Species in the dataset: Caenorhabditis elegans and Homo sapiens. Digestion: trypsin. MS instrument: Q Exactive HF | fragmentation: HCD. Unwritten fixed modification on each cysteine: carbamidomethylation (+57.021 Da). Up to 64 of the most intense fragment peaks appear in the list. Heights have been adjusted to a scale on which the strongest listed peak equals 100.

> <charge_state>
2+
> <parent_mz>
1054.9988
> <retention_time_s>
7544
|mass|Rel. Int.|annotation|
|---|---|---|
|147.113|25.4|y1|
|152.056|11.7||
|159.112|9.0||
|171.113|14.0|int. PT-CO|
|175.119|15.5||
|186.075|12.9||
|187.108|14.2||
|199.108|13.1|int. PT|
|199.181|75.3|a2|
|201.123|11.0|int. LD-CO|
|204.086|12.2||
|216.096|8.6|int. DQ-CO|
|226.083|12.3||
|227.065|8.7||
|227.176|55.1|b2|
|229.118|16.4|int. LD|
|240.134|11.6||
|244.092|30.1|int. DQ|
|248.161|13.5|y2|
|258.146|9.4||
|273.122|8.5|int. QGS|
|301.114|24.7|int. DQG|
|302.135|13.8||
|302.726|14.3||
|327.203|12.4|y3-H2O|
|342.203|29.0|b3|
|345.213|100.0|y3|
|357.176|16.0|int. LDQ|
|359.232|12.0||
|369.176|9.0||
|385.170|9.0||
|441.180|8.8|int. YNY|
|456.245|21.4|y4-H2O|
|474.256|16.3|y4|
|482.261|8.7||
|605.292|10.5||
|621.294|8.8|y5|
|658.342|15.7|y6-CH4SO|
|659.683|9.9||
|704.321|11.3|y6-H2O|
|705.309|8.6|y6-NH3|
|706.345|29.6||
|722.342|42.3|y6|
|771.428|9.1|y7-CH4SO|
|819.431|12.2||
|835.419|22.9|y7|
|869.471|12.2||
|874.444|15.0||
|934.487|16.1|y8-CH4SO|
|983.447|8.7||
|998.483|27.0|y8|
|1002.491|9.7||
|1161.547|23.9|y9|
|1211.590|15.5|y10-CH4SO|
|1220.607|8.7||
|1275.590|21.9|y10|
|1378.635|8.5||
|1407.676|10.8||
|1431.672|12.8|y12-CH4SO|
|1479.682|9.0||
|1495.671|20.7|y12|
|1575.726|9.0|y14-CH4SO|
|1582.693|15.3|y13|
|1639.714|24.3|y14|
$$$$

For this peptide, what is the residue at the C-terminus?
Lysine, written K.

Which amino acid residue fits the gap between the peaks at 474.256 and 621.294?
The observed gap, 147.038, agrees with the residue mass of methionine (M) with oxidation, 147.035.

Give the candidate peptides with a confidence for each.
LLDQGSGYNYYITM[Oxidation]EPTK
Assignment confidence: 99%

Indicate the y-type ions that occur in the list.
y1, y2, y3, y4, y5, y6, y7, y8, y9, y10, y12, y13 and y14.

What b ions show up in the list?
b2 and b3.

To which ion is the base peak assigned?
m/z 345.213 represents y3, namely the last 3 residues (PTK), charge 1+.